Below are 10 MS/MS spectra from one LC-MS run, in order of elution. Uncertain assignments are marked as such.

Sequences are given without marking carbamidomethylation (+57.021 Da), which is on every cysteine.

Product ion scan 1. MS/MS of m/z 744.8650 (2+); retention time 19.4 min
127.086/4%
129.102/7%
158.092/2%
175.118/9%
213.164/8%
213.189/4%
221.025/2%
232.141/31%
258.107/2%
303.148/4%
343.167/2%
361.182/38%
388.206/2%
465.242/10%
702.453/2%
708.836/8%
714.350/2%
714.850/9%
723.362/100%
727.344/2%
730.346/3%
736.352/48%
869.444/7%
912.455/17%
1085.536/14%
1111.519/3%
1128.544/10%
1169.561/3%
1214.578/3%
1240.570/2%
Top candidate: MK[Carbamyl]QEPVRTDEGR
Estimated confidence: fair, 80%
Alternative assignments: [Carbamyl]-MKQEPVRTDEGR, speculative, 10%
The site of the modification is ambiguous.
Matched peaks under the best match:
127.086/4% unknown
129.102/7% unknown
158.092/2% y1-NH3
175.118/9% y1
213.164/8% unknown
213.189/4% unknown
221.025/2% unknown
232.141/31% y2
258.107/2% int(QE)
303.148/4% b2
343.167/2% unknown
361.182/38% y3
388.206/2% unknown
465.242/10% y8++
702.453/2% unknown
708.836/8% unknown
714.350/2% unknown
714.850/9% unknown
723.362/100% unknown
727.344/2% unknown
730.346/3% unknown
736.352/48% prec-NH3++
869.444/7% unknown
912.455/17% unknown
1085.536/14% unknown
1111.519/3% b9-NH3
1128.544/10% b9
1169.561/3% y10-NH3
1214.578/3% unknown
1240.570/2% b10-NH3

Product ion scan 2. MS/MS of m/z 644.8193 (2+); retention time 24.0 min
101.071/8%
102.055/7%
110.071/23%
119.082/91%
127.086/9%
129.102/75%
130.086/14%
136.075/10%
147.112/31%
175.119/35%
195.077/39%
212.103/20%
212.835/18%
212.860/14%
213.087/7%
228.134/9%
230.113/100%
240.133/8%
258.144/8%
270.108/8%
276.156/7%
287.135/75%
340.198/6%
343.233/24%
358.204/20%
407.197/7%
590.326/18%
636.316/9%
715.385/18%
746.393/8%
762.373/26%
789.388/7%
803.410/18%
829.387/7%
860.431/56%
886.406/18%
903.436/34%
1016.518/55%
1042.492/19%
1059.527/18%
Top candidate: TQGVGGPNK[Carbamyl]MEK
Estimated confidence: tentative, 50%
Matched peaks:
101.071/8% Imm-Q
102.055/7% Imm-E
110.071/23% unknown
119.082/91% unknown
127.086/9% unknown
129.102/75% y1-H2O
130.086/14% y1-NH3
136.075/10% unknown
147.112/31% y1
175.119/35% unknown
195.077/39% unknown
212.103/20% b2-H2O
212.835/18% unknown
212.860/14% unknown
213.087/7% b2-NH3
228.134/9% unknown
230.113/100% b2
240.133/8% unknown
258.144/8% y2-H2O
270.108/8% b3-NH3
276.156/7% y2
287.135/75% b3
340.198/6% unknown
343.233/24% unknown
358.204/20% unknown
407.197/7% y3
590.326/18% unknown
636.316/9% unknown
715.385/18% unknown
746.393/8% unknown
762.373/26% unknown
789.388/7% y6
803.410/18% unknown
829.387/7% y7-NH3
860.431/56% unknown
886.406/18% y8-NH3
903.436/34% y8
1016.518/55% unknown
1042.492/19% y10-NH3
1059.527/18% y10

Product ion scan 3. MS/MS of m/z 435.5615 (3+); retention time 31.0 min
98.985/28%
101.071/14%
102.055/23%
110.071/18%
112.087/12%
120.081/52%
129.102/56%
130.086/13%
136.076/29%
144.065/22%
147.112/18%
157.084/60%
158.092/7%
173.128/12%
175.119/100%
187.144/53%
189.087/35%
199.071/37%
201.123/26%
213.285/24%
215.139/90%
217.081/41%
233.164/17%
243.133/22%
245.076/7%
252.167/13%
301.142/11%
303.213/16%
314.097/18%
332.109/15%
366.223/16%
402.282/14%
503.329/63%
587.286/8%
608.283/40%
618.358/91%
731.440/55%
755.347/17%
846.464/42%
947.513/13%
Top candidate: LEDTDLDTVKR
Estimated confidence: fair, 75%
Matched peaks:
98.985/28% unknown
101.071/14% unknown
102.055/23% Imm-E
110.071/18% unknown
112.087/12% Imm-R-NH3
120.081/52% unknown
129.102/56% unknown
130.086/13% unknown
136.076/29% unknown
144.065/22% unknown
147.112/18% unknown
157.084/60% unknown
158.092/7% y1-NH3
173.128/12% int(TV-CO)
175.119/100% y1
187.144/53% unknown
189.087/35% int(DT-CO)
199.071/37% int(DT-H2O)
201.123/26% int(TV)
213.285/24% unknown
215.139/90% a2
217.081/41% int(DT)
233.164/17% unknown
243.133/22% b2
245.076/7% int(ED)
252.167/13% y4++
301.142/11% unknown
303.213/16% y2
314.097/18% int(DTD-H2O)
332.109/15% int(DTD)
366.223/16% y6++
402.282/14% y3
503.329/63% y4
587.286/8% y10-H2O++
608.283/40% unknown
618.358/91% y5
731.440/55% y6
755.347/17% unknown
846.464/42% y7
947.513/13% y8

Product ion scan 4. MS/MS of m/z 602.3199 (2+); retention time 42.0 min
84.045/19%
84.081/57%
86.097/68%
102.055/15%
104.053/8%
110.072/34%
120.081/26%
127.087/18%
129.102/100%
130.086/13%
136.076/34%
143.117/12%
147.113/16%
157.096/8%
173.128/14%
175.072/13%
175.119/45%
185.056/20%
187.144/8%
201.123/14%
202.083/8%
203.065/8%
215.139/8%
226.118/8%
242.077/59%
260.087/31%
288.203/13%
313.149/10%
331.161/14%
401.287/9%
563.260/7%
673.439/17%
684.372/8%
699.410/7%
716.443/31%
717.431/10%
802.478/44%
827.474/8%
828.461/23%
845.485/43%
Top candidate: DSGVEGSK[Carbamyl]IIR
Estimated confidence: good, 85%
Modifications: carbamylation on K8
Intensity explained: 57%
Matched peaks:
84.045/19% Imm-E-H2O
84.081/57% unknown
86.097/68% Imm-L/I
102.055/15% Imm-E
104.053/8% unknown
110.072/34% unknown
120.081/26% unknown
127.087/18% unknown
129.102/100% int(GV-CO)
130.086/13% unknown
136.076/34% unknown
143.117/12% unknown
147.113/16% unknown
157.096/8% int(GV)
173.128/14% unknown
175.072/13% a2
175.119/45% y1
185.056/20% b2-H2O
187.144/8% unknown
201.123/14% unknown
202.083/8% unknown
203.065/8% b2
215.139/8% unknown
226.118/8% unknown
242.077/59% b3-H2O
260.087/31% b3
288.203/13% y2
313.149/10% unknown
331.161/14% unknown
401.287/9% y3
563.260/7% unknown
673.439/17% unknown
684.372/8% unknown
699.410/7% y6-NH3
716.443/31% y6
717.431/10% unknown
802.478/44% unknown
827.474/8% y7-H2O
828.461/23% y7-NH3
845.485/43% y7

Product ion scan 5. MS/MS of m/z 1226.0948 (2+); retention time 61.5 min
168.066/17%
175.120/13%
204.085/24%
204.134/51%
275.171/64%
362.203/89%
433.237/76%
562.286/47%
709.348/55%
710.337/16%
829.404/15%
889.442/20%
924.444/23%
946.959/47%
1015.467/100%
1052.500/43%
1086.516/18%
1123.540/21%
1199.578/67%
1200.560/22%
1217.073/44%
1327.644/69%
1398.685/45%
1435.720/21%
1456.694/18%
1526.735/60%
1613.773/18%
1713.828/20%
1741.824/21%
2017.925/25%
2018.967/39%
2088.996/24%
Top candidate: ISELDDRADALQAGASQFEASAGK isolated at M+1
Estimated confidence: firm, 99%
Modifications: none
Intensity explained: 88%
Matched peaks:
168.066/17% unknown
175.120/13% unknown
204.085/24% unknown
204.134/51% y2
275.171/64% y3
362.203/89% y4
433.237/76% y5
562.286/47% y6
709.348/55% y7
710.337/16% unknown
829.404/15% b7
889.442/20% y18++
924.444/23% y9
946.959/47% y19++
1015.467/100% b9
1052.500/43% y11
1086.516/18% b10
1123.540/21% y12
1199.578/67% b11
1200.560/22% unknown
1217.073/44% prec-NH3++
1327.644/69% b12
1398.685/45% b13
1435.720/21% y15
1456.694/18% unknown
1526.735/60% b15
1613.773/18% b16
1713.828/20% a17
1741.824/21% b17
2017.925/25% b19
2018.967/39% unknown
2088.996/24% b20

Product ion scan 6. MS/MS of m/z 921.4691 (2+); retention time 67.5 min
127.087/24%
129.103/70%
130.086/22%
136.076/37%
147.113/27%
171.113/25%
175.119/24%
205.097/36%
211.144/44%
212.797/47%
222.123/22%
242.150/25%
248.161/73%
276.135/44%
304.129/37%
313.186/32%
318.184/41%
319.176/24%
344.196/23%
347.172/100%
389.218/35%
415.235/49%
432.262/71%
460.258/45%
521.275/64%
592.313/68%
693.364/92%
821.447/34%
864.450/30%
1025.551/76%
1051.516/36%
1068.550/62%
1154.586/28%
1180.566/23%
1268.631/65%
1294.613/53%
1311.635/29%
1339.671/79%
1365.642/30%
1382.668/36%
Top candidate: no confident match

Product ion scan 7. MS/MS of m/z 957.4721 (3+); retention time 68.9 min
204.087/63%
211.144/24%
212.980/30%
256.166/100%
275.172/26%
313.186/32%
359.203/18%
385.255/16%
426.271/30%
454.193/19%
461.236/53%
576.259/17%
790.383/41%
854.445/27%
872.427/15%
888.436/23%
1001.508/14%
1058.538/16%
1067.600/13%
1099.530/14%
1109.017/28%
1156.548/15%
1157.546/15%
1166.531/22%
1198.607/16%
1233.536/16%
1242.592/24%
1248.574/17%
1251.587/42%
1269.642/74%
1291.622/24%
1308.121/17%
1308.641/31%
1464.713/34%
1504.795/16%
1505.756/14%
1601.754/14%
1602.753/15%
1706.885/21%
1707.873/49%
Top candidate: AAIIGLDGGASWTTAGHPNGIALQDGEGAK with a sodium ion in place of a proton (+21.982 Da) (unlocalised)
Estimated confidence: tentative, 40%
Matched peaks:
204.087/63% unknown
211.144/24% unknown
212.980/30% unknown
256.166/100% b3
275.172/26% y3
313.186/32% int(ALQ)
359.203/18% unknown
385.255/16% unknown
426.271/30% b5
454.193/19% unknown
461.236/53% y5
576.259/17% y6
790.383/41% unknown
854.445/27% unknown
872.427/15% unknown
888.436/23% y9
1001.508/14% y10
1058.538/16% y11
1067.600/13% unknown
1099.530/14% unknown
1109.017/28% unknown
1156.548/15% unknown
1157.546/15% y24-H2O++
1166.531/22% y24++
1198.607/16% unknown
1233.536/16% unknown
1242.592/24% y26-H2O++
1248.574/17% unknown
1251.587/42% y26++
1269.642/74% y13
1291.622/24% unknown
1308.121/17% y27++
1308.641/31% unknown
1464.713/34% b16
1504.795/16% unknown
1505.756/14% unknown
1601.754/14% b17
1602.753/15% b17 13C
1706.885/21% unknown
1707.873/49% unknown

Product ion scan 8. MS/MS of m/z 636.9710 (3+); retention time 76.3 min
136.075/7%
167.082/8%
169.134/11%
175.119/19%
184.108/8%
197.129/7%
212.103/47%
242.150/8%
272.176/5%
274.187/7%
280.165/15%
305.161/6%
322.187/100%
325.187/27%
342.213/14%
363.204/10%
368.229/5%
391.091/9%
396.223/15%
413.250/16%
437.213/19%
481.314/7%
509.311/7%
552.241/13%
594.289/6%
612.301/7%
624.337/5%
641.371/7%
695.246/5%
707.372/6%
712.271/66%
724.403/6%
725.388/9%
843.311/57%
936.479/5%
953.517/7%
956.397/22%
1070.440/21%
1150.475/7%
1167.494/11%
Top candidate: [Carbamyl]-KGLAIDTPNLMCDDFR
Estimated confidence: good, 85%
Alternative assignments: K[Carbamyl]GLAIDTPNLMCDDFR, speculative, 5%
The site of the modification is ambiguous.
Modifications: carbamylation on the N-terminus
Intensity explained: 81%
Matched peaks under the best match:
136.075/7% unknown
167.082/8% unknown
169.134/11% unknown
175.119/19% y1
184.108/8% unknown
197.129/7% unknown
212.103/47% b2-NH3
242.150/8% int(GLA)
272.176/5% unknown
274.187/7% unknown
280.165/15% unknown
305.161/6% y2-NH3
322.187/100% y2
325.187/27% b3-NH3
342.213/14% b3
363.204/10% unknown
368.229/5% unknown
391.091/9% int(CDD)
396.223/15% b4-NH3
413.250/16% b4
437.213/19% y3
481.314/7% unknown
509.311/7% b5-NH3
552.241/13% y4
594.289/6% unknown
612.301/7% unknown
624.337/5% b6-NH3
641.371/7% unknown
695.246/5% y5-NH3
707.372/6% unknown
712.271/66% y5
724.403/6% b7-H2O
725.388/9% b7-NH3
843.311/57% y6
936.479/5% b9-NH3
953.517/7% unknown
956.397/22% y7
1070.440/21% y8
1150.475/7% y9-NH3
1167.494/11% y9

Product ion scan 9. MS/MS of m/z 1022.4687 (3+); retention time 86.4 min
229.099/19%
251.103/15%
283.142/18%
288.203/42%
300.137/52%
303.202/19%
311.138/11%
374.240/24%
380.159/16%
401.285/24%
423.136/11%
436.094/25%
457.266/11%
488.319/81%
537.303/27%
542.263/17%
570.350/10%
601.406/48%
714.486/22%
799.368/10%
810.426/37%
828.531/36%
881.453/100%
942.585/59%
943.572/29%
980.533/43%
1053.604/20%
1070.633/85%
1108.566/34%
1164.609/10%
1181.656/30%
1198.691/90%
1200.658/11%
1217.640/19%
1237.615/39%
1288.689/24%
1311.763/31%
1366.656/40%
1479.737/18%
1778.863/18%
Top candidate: GCSYFYSYAACCDFLQQNNLLSIIR isolated at M+2
Estimated confidence: good, 90%
Modifications: only the fixed ones
Intensity explained: 46%
Matched peaks:
229.099/19% unknown
251.103/15% int(SY)
283.142/18% int(YF-CO)
288.203/42% y2
300.137/52% unknown
303.202/19% unknown
311.138/11% int(YF)
374.240/24% unknown
380.159/16% unknown
401.285/24% y3
423.136/11% int(CDF)
436.094/25% int(CCD)
457.266/11% unknown
488.319/81% y4
537.303/27% unknown
542.263/17% unknown
570.350/10% unknown
601.406/48% y5
714.486/22% y6
799.368/10% unknown
810.426/37% unknown
828.531/36% y7
881.453/100% unknown
942.585/59% unknown
943.572/29% unknown
980.533/43% unknown
1053.604/20% y9-NH3
1070.633/85% y9
1108.566/34% unknown
1164.609/10% unknown
1181.656/30% y10-NH3
1198.691/90% y10
1200.658/11% unknown
1217.640/19% unknown
1237.615/39% unknown
1288.689/24% unknown
1311.763/31% y11
1366.656/40% unknown
1479.737/18% unknown
1778.863/18% unknown

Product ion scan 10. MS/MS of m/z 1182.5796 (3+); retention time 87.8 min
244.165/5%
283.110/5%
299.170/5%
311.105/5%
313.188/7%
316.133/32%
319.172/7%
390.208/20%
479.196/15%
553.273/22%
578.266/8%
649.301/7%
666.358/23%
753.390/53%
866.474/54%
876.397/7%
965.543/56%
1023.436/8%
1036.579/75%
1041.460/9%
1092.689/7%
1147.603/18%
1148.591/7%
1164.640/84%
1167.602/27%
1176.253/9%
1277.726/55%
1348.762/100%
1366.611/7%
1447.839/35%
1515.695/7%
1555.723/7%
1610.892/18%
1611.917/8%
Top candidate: EKSMEIMFETFRTPASYISMTPVLSLYASGR isolated at M+3
Estimated confidence: tentative, 60%
Matched peaks:
244.165/5% unknown
283.110/5% unknown
299.170/5% unknown
311.105/5% unknown
313.188/7% unknown
316.133/32% unknown
319.172/7% y3
390.208/20% y4
479.196/15% unknown
553.273/22% y5
578.266/8% unknown
649.301/7% unknown
666.358/23% y6
753.390/53% y7
866.474/54% y8
876.397/7% unknown
965.543/56% y9
1023.436/8% unknown
1036.579/75% unknown
1041.460/9% unknown
1092.689/7% unknown
1147.603/18% unknown
1148.591/7% unknown
1164.640/84% unknown
1167.602/27% unknown
1176.253/9% unknown
1277.726/55% unknown
1348.762/100% unknown
1366.611/7% unknown
1447.839/35% unknown
1515.695/7% unknown
1555.723/7% unknown
1610.892/18% unknown
1611.917/8% unknown

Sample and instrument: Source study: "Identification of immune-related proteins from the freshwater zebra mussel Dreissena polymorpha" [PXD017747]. Biological source: Dreissena polymorpha. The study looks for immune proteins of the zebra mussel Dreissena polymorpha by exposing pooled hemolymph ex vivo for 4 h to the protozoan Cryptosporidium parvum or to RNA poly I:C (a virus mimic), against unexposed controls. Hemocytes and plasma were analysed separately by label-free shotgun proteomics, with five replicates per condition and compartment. The enzyme used for digestion was trypsin. Recorded on Q Exactive HF.